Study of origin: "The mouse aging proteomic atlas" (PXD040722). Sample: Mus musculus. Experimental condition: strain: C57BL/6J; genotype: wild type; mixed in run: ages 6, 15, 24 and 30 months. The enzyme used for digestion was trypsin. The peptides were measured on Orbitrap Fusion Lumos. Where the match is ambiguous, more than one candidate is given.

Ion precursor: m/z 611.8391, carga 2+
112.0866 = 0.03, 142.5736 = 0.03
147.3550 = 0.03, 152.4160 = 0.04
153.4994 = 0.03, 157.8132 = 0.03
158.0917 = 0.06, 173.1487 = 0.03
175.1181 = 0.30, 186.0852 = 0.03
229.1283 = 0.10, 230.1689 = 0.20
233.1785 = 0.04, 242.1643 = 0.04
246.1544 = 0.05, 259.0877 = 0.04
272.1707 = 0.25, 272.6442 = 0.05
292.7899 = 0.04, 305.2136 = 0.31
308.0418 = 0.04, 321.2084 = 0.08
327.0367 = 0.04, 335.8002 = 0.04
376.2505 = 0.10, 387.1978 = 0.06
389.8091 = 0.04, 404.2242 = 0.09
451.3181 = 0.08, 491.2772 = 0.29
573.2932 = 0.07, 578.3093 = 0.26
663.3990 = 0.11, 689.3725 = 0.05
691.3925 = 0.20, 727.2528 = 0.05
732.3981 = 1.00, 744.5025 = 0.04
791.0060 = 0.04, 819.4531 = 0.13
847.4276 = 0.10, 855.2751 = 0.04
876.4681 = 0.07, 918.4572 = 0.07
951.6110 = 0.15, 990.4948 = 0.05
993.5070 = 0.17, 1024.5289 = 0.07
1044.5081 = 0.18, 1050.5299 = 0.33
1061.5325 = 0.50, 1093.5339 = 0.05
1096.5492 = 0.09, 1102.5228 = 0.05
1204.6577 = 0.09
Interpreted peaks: 112.0866 (R-NH3 immonium), 158.0917 (y1-NH3), 175.1181 (y1), 186.0852 (int(QG)), 229.1283 (y2-NH3), 246.1544 (y2), 305.2136 (whole tag), 376.2505 (b1), 387.1978 (y4-NH3), 404.2242 (y4), 491.2772 (b2), 578.3093 (b3), 663.3990 (a4), 691.3925 (b4), 732.3981 (y7), 819.4531 (b5), 847.4276 (y8), 876.4681 (b6)
Sequences that fit:
1) [TMTpro]-ADSIQGTAR (prob. 99%)
PTMs: a TMTpro tag on the N-terminus
Chemical formula: C44[13C]7H88N14[15N]2O18
Precursor mass error: -0.1 ppm
Backbone bonds with an ion: 8 of 8